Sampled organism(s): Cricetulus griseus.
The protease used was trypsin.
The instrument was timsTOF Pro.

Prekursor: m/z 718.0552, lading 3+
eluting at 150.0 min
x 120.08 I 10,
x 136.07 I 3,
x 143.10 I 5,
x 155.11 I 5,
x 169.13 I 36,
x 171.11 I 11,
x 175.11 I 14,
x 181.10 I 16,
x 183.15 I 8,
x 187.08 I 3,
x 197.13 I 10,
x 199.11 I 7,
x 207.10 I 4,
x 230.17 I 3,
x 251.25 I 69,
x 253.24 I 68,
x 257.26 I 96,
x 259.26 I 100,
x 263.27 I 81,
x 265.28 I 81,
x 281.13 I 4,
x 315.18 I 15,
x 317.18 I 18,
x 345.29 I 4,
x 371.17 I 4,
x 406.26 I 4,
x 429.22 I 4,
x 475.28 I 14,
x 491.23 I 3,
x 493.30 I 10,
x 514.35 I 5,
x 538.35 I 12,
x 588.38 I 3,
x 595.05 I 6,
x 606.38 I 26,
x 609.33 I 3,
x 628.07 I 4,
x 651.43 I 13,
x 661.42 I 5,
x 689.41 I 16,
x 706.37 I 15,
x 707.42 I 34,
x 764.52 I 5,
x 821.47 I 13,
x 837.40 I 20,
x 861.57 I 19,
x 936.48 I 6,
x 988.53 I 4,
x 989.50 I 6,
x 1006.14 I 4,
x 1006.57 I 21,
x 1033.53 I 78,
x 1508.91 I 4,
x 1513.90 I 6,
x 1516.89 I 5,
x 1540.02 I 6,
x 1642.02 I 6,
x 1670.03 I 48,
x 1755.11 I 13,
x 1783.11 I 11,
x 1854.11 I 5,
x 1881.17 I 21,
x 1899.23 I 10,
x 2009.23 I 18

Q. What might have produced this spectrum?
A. [TMTpro]-TSITNQGLPVMPTFWR
Confidence in the match: confident, 99%
Not ruled out: none found

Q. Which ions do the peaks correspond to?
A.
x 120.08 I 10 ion F immonium,
x 136.07 I 3 ion unassigned,
x 143.10 I 5 ion unassigned,
x 155.11 I 5 ion unassigned,
x 169.13 I 36 ion unassigned,
x 171.11 I 11 ion unassigned,
x 175.11 I 14 ion unassigned,
x 181.10 I 16 ion unassigned,
x 183.15 I 8 ion unassigned,
x 187.08 I 3 ion unassigned,
x 197.13 I 10 ion unassigned,
x 199.11 I 7 ion unassigned,
x 207.10 I 4 ion unassigned,
x 230.17 I 3 ion unassigned,
x 251.25 I 69 ion unassigned,
x 253.24 I 68 ion unassigned,
x 257.26 I 96 ion unassigned,
x 259.26 I 100 ion unassigned,
x 263.27 I 81 ion unassigned,
x 265.28 I 81 ion unassigned,
x 281.13 I 4 ion unassigned,
x 315.18 I 15 ion unassigned,
x 317.18 I 18 ion unassigned,
x 345.29 I 4 ion unassigned,
x 371.17 I 4 ion unassigned,
x 406.26 I 4 ion b1,
x 429.22 I 4 ion internal VMPT,
x 475.28 I 14 ion b2-H2O,
x 491.23 I 3 ion y3-NH3,
x 493.30 I 10 ion b2,
x 514.35 I 5 ion unassigned,
x 538.35 I 12 ion unassigned,
x 588.38 I 3 ion b3-H2O,
x 595.05 I 6 ion unassigned,
x 606.38 I 26 ion b3,
x 609.33 I 3 ion y4,
x 628.07 I 4 ion unassigned,
x 651.43 I 13 ion unassigned,
x 661.42 I 5 ion unassigned,
x 689.41 I 16 ion b4-H2O,
x 706.37 I 15 ion y5,
x 707.42 I 34 ion b4,
x 764.52 I 5 ion unassigned,
x 821.47 I 13 ion b5,
x 837.40 I 20 ion y6,
x 861.57 I 19 ion unassigned,
x 936.48 I 6 ion y7,
x 988.53 I 4 ion b7-H2O,
x 989.50 I 6 ion unassigned,
x 1006.14 I 4 ion unassigned,
x 1006.57 I 21 ion unassigned,
x 1033.53 I 78 ion y8,
x 1508.91 I 4 ion unassigned,
x 1513.90 I 6 ion unassigned,
x 1516.89 I 5 ion unassigned,
x 1540.02 I 6 ion unassigned,
x 1642.02 I 6 ion unassigned,
x 1670.03 I 48 ion unassigned,
x 1755.11 I 13 ion unassigned,
x 1783.11 I 11 ion unassigned,
x 1854.11 I 5 ion unassigned,
x 1881.17 I 21 ion unassigned,
x 1899.23 I 10 ion unassigned,
x 2009.23 I 18 ion unassigned

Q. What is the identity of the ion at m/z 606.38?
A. The peak at m/z 606.38 is b3: the first 3 residues (TSI), charge 1+.

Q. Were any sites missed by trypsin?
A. No.

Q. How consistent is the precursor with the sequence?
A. A theoretical m/z of 718.0563 puts the error at -1.6 ppm.